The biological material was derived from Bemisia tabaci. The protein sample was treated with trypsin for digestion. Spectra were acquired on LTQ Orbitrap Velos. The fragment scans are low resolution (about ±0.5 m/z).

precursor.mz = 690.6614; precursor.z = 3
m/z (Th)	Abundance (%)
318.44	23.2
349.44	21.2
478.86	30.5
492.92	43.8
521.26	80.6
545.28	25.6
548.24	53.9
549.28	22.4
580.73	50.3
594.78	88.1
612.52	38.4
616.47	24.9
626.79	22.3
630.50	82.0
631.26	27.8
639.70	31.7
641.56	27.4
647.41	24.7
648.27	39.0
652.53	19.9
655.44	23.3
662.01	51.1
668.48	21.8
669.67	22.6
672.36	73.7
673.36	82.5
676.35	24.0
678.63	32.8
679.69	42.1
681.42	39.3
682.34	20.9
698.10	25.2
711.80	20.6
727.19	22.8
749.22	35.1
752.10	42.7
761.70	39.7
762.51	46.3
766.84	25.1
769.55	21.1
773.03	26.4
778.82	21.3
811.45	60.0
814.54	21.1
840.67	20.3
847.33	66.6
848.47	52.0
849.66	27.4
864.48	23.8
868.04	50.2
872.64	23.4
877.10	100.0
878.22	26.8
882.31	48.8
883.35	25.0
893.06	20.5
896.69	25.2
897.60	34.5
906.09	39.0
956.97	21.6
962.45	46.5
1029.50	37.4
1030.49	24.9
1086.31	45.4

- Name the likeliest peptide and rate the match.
  RIYDAIDHGFAYSQDGNK - 99%

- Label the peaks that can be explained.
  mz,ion
492.92,b_8(2+)
521.26,b_9(2+)
548.24,b_4
549.28,b_4 13C
594.78,b_10(2+)
612.52,y_11(2+)
630.50,b_11(2+)
648.27,y_6
669.67,y_12(2+)
711.80,b_12(2+)
761.70,y_14(2+)
811.45,y_7
847.33,b_7
877.10,b_15(2+)
882.31,y_8
883.35,y_8 13C
962.45,b_17(2+)
1029.50,y_9
1030.49,y_9 13C
1086.31,y_10

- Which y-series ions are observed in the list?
  y6, y7, y8, y9, y10, y11, y12 and y14.

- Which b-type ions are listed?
  b4, b7, b8, b9, b10, b11, b12, b15 and b17.